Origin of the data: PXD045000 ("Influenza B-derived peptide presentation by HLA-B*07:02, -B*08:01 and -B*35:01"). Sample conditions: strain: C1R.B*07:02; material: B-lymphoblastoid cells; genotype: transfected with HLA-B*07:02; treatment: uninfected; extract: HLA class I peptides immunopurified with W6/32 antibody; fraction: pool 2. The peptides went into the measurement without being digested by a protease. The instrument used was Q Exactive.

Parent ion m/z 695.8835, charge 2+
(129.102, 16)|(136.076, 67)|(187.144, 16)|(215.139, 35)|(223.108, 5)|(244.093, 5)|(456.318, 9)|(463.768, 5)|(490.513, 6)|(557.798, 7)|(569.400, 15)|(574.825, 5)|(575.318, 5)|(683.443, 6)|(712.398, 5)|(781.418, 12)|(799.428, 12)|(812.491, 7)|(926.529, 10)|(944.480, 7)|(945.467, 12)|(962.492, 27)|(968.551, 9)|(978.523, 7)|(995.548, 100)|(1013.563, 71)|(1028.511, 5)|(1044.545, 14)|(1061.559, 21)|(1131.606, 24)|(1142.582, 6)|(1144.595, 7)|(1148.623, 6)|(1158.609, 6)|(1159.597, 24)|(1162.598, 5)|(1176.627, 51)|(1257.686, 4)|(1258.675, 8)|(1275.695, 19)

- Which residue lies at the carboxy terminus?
  P = proline.

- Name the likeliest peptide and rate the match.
    TIKLLNENSYVP 0.99

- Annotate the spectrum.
  215.139 b2; 456.318 b4; 569.400 b5; 683.443 b6; 812.491 b7; 926.529 b8; 463.768 b8²⁺; 1013.563 b9; 1176.627 b10; 1275.695 b11; 995.548 b9-H2O; 1158.609 b10-H2O; 1159.597 b10-NH3; 1257.686 b11-H2O; 1258.675 b11-NH3; 187.144 a2; 1148.623 a10; 244.093 int(NE); 136.076 immonium Y

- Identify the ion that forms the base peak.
  The annotation at m/z 995.548 is b9-H2O, which stands for the first 9 residues (TIKLLNENS), charge 1+ after loss of water.

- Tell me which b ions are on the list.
  b2, b4, b5, b6, b7, b8, b9, b10 and b11.

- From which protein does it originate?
  Transferrin receptor protein 1 (TFRC, P02786), residues 143 to 154.